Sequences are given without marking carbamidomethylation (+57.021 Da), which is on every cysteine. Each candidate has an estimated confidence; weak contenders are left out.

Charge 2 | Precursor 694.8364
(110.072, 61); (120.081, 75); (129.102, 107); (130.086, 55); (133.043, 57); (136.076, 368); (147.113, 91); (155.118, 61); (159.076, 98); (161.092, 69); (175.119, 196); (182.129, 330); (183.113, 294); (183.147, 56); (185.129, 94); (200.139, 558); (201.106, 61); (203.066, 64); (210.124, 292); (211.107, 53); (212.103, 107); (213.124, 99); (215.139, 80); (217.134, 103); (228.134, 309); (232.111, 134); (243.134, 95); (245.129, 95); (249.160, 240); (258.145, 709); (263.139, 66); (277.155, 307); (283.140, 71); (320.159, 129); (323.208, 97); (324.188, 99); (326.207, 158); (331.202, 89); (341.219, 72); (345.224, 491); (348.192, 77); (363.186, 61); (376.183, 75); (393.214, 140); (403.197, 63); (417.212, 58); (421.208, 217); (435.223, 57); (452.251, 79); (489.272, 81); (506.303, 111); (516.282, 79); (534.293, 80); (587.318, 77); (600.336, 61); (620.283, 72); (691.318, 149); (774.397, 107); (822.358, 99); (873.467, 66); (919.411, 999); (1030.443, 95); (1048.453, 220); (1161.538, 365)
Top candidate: QVIEPMACDGLR (confidence 99%)
Monoisotopic mass: 1387.6588 Da
Intensity explained: 44%
Bonds covered: 8 of 11
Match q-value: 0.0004
Peak labels: {"175.12": "y1", "345.22": "y3", "620.28": "y5", "691.32": "y6", "822.36": "y7", "919.41": "y8", "1048.45": "y9", "1161.54": "y10", "228.13": "b2", "341.22": "b3", "1030.44": "y9-H2O", "210.12": "b2-H2O", "211.11": "b2-NH3", "323.21": "b3-H2O", "324.19": "b3-NH3", "452.25": "b4-H2O", "200.14": "a2", "215.14": "internal IE-CO", "243.13": "internal IE", "133.04": "immonium C(cam)"}

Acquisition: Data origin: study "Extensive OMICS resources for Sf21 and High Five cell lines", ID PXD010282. The study covers Spodoptera frugiperda and Trichoplusia ni. Conditions of this sample: strain: Sf21; material: cells; extract: tryptic peptides, high pH reversed-phase prefractionated; method: MaxQuant Andromeda peak list, HCD FTMS. Peptides were produced with trypsin as the protease. Fragment m/z values are singly charged equivalents where a charge could be assigned, and as recorded otherwise.